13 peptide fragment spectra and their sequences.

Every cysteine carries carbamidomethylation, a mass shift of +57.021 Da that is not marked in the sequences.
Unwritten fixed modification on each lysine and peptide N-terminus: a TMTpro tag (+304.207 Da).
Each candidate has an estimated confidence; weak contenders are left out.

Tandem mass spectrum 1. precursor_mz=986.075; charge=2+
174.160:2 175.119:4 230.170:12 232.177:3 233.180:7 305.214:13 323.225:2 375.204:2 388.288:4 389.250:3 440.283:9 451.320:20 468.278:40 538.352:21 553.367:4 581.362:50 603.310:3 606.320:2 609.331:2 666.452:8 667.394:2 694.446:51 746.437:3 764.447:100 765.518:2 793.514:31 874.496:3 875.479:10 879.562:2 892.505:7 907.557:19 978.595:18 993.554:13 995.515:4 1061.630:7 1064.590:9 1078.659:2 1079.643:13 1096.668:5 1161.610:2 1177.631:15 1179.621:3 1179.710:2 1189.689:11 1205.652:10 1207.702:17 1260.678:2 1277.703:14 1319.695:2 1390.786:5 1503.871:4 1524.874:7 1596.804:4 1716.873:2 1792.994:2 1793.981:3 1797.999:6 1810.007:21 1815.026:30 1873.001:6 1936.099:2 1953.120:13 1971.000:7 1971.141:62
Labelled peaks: 451.320 = y1 | 538.352 = y2 | 667.394 = y3 | 764.447 = y4 | 892.505 = y5 | 993.554 = y6 | 1064.590 = y7 | 1277.703 = y9 | 1390.786 = y10 | 1503.871 = y11 | 468.278 = b1 | 581.362 = b2 | 694.446 = b3 | 793.514 = b4 | 907.557 = b5 | 978.595 = b6 | 1079.643 = b7 | 1207.702 = b8 | 746.437 = y4-H2O | 874.496 = y5-H2O | 875.479 = y5-NH3 | 1161.610 = y8-NH3 | 1260.678 = y9-NH3 | 1061.630 = b7-H2O | 1189.689 = b8-H2O | 440.283 = a1 | 553.367 = a2 | 666.452 = a3 | 765.518 = a4 | 879.562 = a5 | 1179.710 = a8 | 1971.141 = precursor | 305.214 = whole tag
Putative peptide: YLIVNATQPESK [99%]
Modifications: only the fixed ones; Monoisotopic mass: 1970.1334 Da; Source protein: 14-3-3 protein beta/alpha (YWHAB, A0A9F5IYV5); Organism: Python bivittatus; Stretches of unproven order: none

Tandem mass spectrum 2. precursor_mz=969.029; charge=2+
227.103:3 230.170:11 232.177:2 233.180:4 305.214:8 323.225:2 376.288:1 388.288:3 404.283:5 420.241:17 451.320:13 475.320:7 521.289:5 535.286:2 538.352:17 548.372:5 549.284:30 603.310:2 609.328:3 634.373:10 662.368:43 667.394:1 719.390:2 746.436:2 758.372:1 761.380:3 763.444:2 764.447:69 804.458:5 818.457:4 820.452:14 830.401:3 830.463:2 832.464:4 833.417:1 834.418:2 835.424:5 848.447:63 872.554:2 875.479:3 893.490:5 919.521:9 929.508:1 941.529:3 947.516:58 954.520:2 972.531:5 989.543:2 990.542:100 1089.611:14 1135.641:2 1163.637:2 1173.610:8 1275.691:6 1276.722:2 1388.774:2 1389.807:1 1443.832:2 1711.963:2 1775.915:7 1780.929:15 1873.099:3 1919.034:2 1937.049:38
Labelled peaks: 451.320 = y1 | 538.352 = y2 | 667.394 = y3 | 764.447 = y4 | 893.490 = y5 | 990.542 = y6 | 1089.611 = y7 | 1275.691 = y8 | 1388.774 = y9 | 420.241 = b1 | 549.284 = b2 | 662.368 = b3 | 848.447 = b4 | 947.516 = b5 | 1173.610 = b7 | 746.436 = y4-H2O | 875.479 = y5-H2O | 972.531 = y6-H2O | 929.508 = b5-H2O | 521.289 = a2 | 634.373 = a3 | 820.452 = a4 | 919.521 = a5 | 1937.049 = precursor | 227.103 = PE internal | 305.214 = whole tag
Putative peptide: DEIWVPEPESK [99%]
Modifications: only the fixed ones; Monoisotopic mass: 1936.0439 Da; Source protein: Amine oxidase (LOC103050194, A0A9F5N1Z4); Organism: Python bivittatus; Stretches of unproven order: none

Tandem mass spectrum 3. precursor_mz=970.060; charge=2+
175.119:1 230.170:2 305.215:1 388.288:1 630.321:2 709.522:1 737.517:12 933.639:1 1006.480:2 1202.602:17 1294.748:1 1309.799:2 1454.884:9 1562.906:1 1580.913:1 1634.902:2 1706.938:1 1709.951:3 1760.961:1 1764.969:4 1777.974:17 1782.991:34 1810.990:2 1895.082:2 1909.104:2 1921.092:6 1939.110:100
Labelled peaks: 175.119 = y1 | 630.321 = y6 | 1006.480 = y10 | 1202.602 = y12 | 737.517 = b1 | 933.639 = b3 | 1309.799 = b7 | 1580.913 = b10 | 1562.906 = b10-H2O | 709.522 = a1 | 1939.110 = precursor | 305.215 = whole tag
Putative peptide: KPVTTSSPSSPSR [90%]
Modifications: only the fixed ones; Monoisotopic mass: 1938.1031 Da; Source protein: Sorbin and SH3 domain-containing protein 2 isoform X1 (SORBS2, A0A9F5MUI1); Organism: Python bivittatus; Stretches of unproven order: P2-V3, T4-S7, P8-S10, P11-S12

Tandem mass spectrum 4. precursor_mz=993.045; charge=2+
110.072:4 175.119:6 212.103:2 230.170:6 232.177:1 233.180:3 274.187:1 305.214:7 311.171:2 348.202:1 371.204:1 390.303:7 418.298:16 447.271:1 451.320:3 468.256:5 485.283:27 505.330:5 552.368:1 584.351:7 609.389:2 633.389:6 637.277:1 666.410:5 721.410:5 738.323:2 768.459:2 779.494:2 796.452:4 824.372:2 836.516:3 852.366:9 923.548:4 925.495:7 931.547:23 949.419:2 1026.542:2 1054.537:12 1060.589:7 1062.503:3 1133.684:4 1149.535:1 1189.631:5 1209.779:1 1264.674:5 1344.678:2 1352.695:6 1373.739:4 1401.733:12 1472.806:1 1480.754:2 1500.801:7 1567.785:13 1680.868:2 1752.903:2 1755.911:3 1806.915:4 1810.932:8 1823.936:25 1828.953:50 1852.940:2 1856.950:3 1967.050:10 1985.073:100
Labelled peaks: 175.119 = y1 | 274.187 = y2 | 485.283 = y4 | 584.351 = y5 | 721.410 = y6 | 931.547 = y8 | 1060.589 = y9 | 1189.631 = y10 | 1352.695 = y11 | 1480.754 = y12 | 1567.785 = y13 | 418.298 = b1 | 505.330 = b2 | 633.389 = b3 | 796.452 = b4 | 925.495 = b5 | 1054.537 = b6 | 1264.674 = b8 | 1401.733 = b9 | 1500.801 = b10 | 371.204 = y3-NH3 | 468.256 = y4-NH3 | 390.303 = a1 | 768.459 = a4 | 1026.542 = a6 | 1373.739 = a9 | 1472.806 = a10 | 1985.073 = precursor | 212.103 = PN internal | 311.171 = VPN internal | 348.202 = PLH internal | 447.271 = PLHV internal | 110.072 = H immonium | 305.214 = whole tag
Putative peptide: LSQYEEPLHVPNVR [99%]
Modifications: only the fixed ones; Monoisotopic mass: 1984.0703 Da; Source protein: Propionyl-CoA carboxylase alpha chain, mitochondrial-like (LOC103048540, A0A9F2R0H1); Organism: Python bivittatus; Stretches of unproven order: P7-L8, P11-N12

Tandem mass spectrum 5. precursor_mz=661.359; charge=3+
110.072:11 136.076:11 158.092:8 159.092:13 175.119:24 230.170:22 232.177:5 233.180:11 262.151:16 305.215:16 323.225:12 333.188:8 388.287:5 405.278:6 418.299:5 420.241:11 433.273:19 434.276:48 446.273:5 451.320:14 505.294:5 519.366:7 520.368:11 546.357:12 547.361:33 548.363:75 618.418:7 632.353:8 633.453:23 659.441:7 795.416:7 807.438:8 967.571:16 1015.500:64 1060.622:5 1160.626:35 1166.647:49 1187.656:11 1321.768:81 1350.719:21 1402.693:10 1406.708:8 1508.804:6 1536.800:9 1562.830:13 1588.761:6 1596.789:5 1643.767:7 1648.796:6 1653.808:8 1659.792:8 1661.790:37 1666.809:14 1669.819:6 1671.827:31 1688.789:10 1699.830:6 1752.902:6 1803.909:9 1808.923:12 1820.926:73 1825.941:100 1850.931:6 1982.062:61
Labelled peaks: 175.119 = y1 | 333.188 = y3 | 446.273 = y4 | 632.353 = y5 | 795.416 = y6 | 1015.500 = y8 | 1562.830 = y10 | 420.241 = b1 | 967.571 = b3 | 1187.656 = b5 | 1350.719 = b6 | 1536.800 = b7 | 158.092 = y1-NH3 | 1508.804 = a7 | 1982.062 = precursor | 136.076 = Y immonium | 159.092 = W immonium | 305.215 = whole tag
Putative peptide: DKDGYYWITGR [99%]
Modifications: only the fixed ones; Monoisotopic mass: 1981.0555 Da; Source protein: Propionate--CoA ligase (ACSS2, A0A9F3W016); Organism: Python bivittatus; Stretches of unproven order: K2-D3, G4-Y5, T9-G10

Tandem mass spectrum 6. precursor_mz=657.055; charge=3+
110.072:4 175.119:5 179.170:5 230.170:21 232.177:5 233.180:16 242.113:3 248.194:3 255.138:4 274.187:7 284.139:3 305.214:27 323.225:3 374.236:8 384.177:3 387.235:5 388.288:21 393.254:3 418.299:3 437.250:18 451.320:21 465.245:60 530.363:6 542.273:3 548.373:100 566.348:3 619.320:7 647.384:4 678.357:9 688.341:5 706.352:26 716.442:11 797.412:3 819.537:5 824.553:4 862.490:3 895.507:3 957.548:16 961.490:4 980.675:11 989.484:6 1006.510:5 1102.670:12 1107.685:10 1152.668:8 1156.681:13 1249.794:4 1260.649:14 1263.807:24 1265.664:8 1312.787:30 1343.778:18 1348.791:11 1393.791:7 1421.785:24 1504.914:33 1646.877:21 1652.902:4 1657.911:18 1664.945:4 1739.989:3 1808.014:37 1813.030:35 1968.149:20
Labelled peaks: 451.320 = y1 | 548.373 = y2 | 980.675 = y3 | 1263.807 = y5 | 1504.914 = y8 | 465.245 = b1 | 619.320 = b3 | 706.352 = b4 | 989.484 = b6 | 1421.785 = b7 | 530.363 = y2-H2O | 688.341 = b4-H2O | 437.250 = a1 | 678.357 = a4 | 961.490 = a6 | 1393.791 = a7 | 242.113 = PGS internal | 284.139 = PW internal | 716.442 = PWK internal | 957.548 = PGSPWK internal | 305.214 = whole tag
Putative peptide: CPGSPWKPK [99%]
Modifications: only the fixed ones; Monoisotopic mass: 1968.1437 Da; Source protein: Kininogen-1-like (LOC112542793, A0A9F5JC41); Organism: Python bivittatus; Stretches of unproven order: P2-G3, P5-W6

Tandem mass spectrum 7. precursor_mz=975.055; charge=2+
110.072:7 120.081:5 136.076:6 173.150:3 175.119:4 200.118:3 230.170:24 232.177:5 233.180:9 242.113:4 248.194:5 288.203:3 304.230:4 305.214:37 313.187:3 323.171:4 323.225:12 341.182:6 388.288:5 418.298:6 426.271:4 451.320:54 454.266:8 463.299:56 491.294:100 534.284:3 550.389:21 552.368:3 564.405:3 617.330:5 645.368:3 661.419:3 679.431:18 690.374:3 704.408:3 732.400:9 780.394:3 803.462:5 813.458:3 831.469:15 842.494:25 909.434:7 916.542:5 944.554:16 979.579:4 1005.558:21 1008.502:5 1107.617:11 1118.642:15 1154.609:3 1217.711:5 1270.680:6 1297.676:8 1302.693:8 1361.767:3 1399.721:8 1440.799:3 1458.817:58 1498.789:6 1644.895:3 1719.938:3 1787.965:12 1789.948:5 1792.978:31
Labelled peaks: 451.320 = y1 | 550.389 = y2 | 679.431 = y3 | 842.494 = y4 | 1005.558 = y5 | 1118.642 = y6 | 1217.711 = y7 | 1361.767 = y9 | 1458.817 = y10 | 491.294 = b1 | 645.368 = b3 | 732.400 = b4 | 831.469 = b5 | 944.554 = b6 | 1107.617 = b7 | 1270.680 = b8 | 1399.721 = b9 | 1498.789 = b10 | 661.419 = y3-H2O | 1440.799 = y10-H2O | 813.458 = b5-H2O | 463.299 = a1 | 704.408 = a4 | 242.113 = PGS internal | 341.182 = PGSV internal | 454.266 = PGSVL internal | 617.330 = PGSVLY internal | 136.076 = Y immonium | 305.214 = whole tag
Putative peptide: WPGSVLYYEVK [99%]
Modifications: only the fixed ones; Monoisotopic mass: 1948.0955 Da; Source protein: Delta(14)-sterol reductase LBR (LBR, A0A9F2WCL2); Organism: Python bivittatus; Stretches of unproven order: none

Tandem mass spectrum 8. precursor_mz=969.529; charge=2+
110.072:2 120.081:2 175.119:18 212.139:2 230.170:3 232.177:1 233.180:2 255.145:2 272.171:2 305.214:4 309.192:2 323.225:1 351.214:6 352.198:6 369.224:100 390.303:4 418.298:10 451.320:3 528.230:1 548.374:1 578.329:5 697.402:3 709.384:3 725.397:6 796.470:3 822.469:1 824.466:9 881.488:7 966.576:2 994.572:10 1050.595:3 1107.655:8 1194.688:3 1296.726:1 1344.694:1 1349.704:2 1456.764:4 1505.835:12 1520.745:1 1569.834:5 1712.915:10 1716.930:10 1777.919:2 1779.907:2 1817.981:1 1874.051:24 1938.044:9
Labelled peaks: 175.119 = y1 | 272.171 = y2 | 369.224 = y3 | 418.298 = b1 | 578.329 = b2 | 725.397 = b3 | 824.466 = b4 | 881.488 = b5 | 994.572 = b6 | 1107.655 = b7 | 1194.688 = b8 | 1569.834 = b11 | 255.145 = y2-NH3 | 351.214 = y3-H2O | 352.198 = y3-NH3 | 1050.595 = y10-CH4SO | 1296.726 = y12-CH4SO | 1456.764 = y13-CH4SO | 1505.835 = b11-CH4SO | 390.303 = a1 | 697.402 = a3 | 796.470 = a4 | 966.576 = a6 | 1938.044 = precursor | 120.081 = F immonium | 305.214 = whole tag
Putative peptide: LCFVGLISM(+15.99)IDPPR [99%]
Modifications: oxidation on M9; Monoisotopic mass: 1937.0439 Da; Stretches of unproven order: M9-D11

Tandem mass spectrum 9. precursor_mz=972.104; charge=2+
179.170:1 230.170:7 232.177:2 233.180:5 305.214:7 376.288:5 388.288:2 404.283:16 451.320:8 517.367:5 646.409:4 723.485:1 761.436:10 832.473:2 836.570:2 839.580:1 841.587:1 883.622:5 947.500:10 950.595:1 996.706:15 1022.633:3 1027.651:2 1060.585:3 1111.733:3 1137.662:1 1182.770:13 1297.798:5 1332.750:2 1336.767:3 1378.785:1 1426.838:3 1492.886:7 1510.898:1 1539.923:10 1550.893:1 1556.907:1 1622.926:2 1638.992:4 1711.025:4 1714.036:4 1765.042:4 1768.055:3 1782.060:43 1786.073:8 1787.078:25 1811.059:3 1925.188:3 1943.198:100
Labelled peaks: 451.320 = y1 | 883.622 = y2 | 996.706 = y3 | 1111.733 = y4 | 1182.770 = y5 | 1297.798 = y6 | 1426.838 = y7 | 1539.923 = y8 | 404.283 = b1 | 517.367 = b2 | 646.409 = b3 | 761.436 = b4 | 832.473 = b5 | 947.500 = b6 | 1060.585 = b7 | 1492.886 = b8 | 376.288 = a1 | 1943.198 = precursor | 305.214 = whole tag
Putative peptide: VLEDADLKK [99%]
Modifications: only the fixed ones; Monoisotopic mass: 1942.1921 Da; Source protein: 78 kDa glucose-regulated protein (HSPA5, A0A9F5IKI6); Organism: Python bivittatus; Stretches of unproven order: none

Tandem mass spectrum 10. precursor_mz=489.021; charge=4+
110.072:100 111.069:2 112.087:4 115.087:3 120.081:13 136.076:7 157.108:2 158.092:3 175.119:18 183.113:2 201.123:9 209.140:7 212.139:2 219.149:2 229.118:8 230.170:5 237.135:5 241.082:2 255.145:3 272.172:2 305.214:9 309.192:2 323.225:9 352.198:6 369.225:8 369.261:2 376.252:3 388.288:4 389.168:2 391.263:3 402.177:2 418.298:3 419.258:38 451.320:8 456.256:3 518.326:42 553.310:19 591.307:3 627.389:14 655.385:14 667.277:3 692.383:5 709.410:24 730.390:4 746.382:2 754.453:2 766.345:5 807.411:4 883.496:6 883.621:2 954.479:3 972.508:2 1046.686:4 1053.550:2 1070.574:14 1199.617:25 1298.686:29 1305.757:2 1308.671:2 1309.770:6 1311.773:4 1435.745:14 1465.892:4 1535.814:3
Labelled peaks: 175.119 = y1 | 272.172 = y2 | 369.225 = y3 | 456.256 = y4 | 553.310 = y5 | 709.410 = y6 | 1070.574 = y9 | 1199.617 = y10 | 1298.686 = y11 | 1435.745 = y12 | 419.258 = b1 | 518.326 = b2 | 655.385 = b3 | 754.453 = b4 | 883.496 = b5 | 157.108 = y1-H2O | 158.092 = y1-NH3 | 255.145 = y2-NH3 | 352.198 = y3-NH3 | 692.383 = y6-NH3 | 807.411 = y7-NH3 | 954.479 = y8-NH3 | 1053.550 = y9-NH3 | 591.307 = y10-H2O++ | 391.263 = a1 | 627.389 = a3 | 201.123 = VE-CO internal | 209.140 = VH-CO internal | 229.118 = VE internal | 237.135 = VH internal | 110.072 = H immonium | 112.087 = R-NH3 immonium | 120.081 = F immonium | 305.214 = whole tag
Putative peptide: NVHVEVFDRPSPPR [99%]
Modifications: only the fixed ones; Monoisotopic mass: 1952.0553 Da; Source protein: Titin (TTN, A0A9F5I8Y1); Organism: Python bivittatus; Stretches of unproven order: V6-D8

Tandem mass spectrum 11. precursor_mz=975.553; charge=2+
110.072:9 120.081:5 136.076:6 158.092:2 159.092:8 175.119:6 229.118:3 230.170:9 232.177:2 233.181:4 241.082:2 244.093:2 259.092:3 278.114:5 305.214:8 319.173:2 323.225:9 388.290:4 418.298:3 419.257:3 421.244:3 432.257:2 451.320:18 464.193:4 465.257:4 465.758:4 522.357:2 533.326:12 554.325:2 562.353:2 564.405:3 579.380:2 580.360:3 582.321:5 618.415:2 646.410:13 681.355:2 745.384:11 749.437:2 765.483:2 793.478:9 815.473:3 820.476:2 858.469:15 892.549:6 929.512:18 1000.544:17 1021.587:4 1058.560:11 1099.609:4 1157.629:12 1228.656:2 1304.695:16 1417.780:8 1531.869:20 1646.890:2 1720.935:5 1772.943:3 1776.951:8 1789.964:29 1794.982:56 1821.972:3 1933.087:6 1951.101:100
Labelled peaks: 175.119 = y1 | 319.173 = y3 | 432.257 = y4 | 815.473 = y9 | 929.512 = y10 | 1058.560 = y11 | 1157.629 = y12 | 1304.695 = y13 | 1417.780 = y14 | 533.326 = b2 | 646.410 = b3 | 793.478 = b4 | 892.549 = b5 | 1021.587 = b6 | 158.092 = y1-NH3 | 618.415 = a3 | 765.483 = a4 | 120.081 = F immonium | 305.214 = whole tag
Putative peptide: DLLFVENGGVAVLSGR [98%]
Modifications: only the fixed ones; Monoisotopic mass: 1949.0907 Da; Source protein: Apoptosis-inducing factor 1, mitochondrial (AIFM1, A0A9F2WLA6); Organism: Python bivittatus; Stretches of unproven order: D1-L2, G8-V12, S14-G15

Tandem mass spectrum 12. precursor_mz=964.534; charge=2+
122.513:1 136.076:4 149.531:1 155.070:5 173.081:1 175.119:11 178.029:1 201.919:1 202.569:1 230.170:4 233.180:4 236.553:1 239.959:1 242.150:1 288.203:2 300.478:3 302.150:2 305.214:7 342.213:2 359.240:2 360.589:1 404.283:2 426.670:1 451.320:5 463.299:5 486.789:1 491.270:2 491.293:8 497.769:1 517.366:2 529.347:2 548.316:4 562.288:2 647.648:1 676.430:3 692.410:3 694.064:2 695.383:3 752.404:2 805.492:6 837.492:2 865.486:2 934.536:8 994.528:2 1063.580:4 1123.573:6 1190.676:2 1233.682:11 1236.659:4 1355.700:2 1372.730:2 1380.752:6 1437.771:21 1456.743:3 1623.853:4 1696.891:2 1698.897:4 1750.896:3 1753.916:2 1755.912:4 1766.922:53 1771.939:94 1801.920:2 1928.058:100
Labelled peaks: 175.119 = y1 | 288.203 = y2 | 359.240 = y3 | 529.347 = y5 | 692.410 = y6 | 805.492 = y7 | 934.536 = y8 | 1063.580 = y9 | 1233.682 = y11 | 1380.752 = y12 | 1437.771 = y13 | 491.293 = b1 | 548.316 = b2 | 695.383 = b3 | 752.404 = b4 | 865.486 = b5 | 994.528 = b6 | 1123.573 = b7 | 1236.659 = b8 | 1456.743 = b10 | 342.213 = y3-NH3 | 463.299 = a1 | 837.492 = a5 | 1928.058 = precursor | 242.150 = GLA internal | 136.076 = Y immonium | 305.214 = whole tag
Putative peptide: WGFGLEELYGLALR [99%]
Modifications: only the fixed ones; Monoisotopic mass: 1927.0528 Da; Source protein: Golgi resident protein GCP60 (ACBD3, A0A9F2R7T6); Organism: Python bivittatus; Stretches of unproven order: none

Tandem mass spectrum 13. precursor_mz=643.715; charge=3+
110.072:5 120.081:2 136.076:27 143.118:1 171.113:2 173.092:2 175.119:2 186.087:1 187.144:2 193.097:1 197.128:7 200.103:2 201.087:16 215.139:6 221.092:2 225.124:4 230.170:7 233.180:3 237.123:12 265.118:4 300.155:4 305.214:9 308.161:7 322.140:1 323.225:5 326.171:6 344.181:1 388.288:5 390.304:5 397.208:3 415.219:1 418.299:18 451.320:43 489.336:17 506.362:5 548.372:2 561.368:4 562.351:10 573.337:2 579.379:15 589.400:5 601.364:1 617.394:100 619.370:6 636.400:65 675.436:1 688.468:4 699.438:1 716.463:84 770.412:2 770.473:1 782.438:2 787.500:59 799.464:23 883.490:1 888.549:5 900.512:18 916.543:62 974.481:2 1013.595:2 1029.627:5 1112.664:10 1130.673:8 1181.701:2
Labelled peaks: 451.320 = y1 | 579.379 = y2 | 636.400 = y3 | 799.464 = y4 | 900.512 = y5 | 1013.595 = y6 | 418.299 = b1 | 489.336 = b2 | 617.394 = b3 | 716.463 = b4 | 787.500 = b5 | 916.543 = b6 | 1029.627 = b7 | 1130.673 = b8 | 561.368 = y2-H2O | 562.351 = y2-NH3 | 619.370 = y3-NH3 | 782.438 = y4-NH3 | 883.490 = y5-NH3 | 699.438 = b4-NH3 | 770.473 = b5-NH3 | 1112.664 = b8-H2O | 390.304 = a1 | 589.400 = a3 | 688.468 = a4 | 888.549 = a6 | 143.118 = VA-CO internal | 171.113 = VA internal | 173.092 = AE-CO internal | 186.087 = GQ internal | 187.144 = IT-CO internal | 193.097 = YG-CO internal | 197.128 = IT-H2O internal | 200.103 = AQ internal | 201.087 = AE internal | 215.139 = IT internal | 221.092 = YG internal | 237.123 = TY-CO internal | 265.118 = TY internal | 300.155 = VAE internal | 322.140 = TYG internal | 326.171 = EIT-H2O internal | 344.181 = EIT internal | 415.219 = AEIT internal | 136.076 = Y immonium | 305.214 = whole tag
Putative peptide: IAQVAEITYGQK [99%]
Modifications: only the fixed ones; Monoisotopic mass: 1928.1228 Da; Source protein: Erlin-2 (LOC103058006, A0A9F3QTC3); Organism: Python bivittatus; Stretches of unproven order: none

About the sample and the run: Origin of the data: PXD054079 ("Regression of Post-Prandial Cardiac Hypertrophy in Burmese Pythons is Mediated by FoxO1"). The sample under study is from Python bivittatus. The study asks how post-prandial cardiac hypertrophy in Burmese pythons regresses during fasting after a meal. Python ventricular tissue from several feeding timepoints (2 pythons per timepoint, 2 preparations per ventricle) was profiled by TMT-based proteomics alongside transcriptomics, and FoxO1 function was tested in cultured cardiomyocytes treated with post-fed python plasma. The digestion used trypsin. Note that the instrument was Q Exactive HF-X. Peaks come from MaxQuant's processed lists, in which most multiply charged fragments are given as 1+.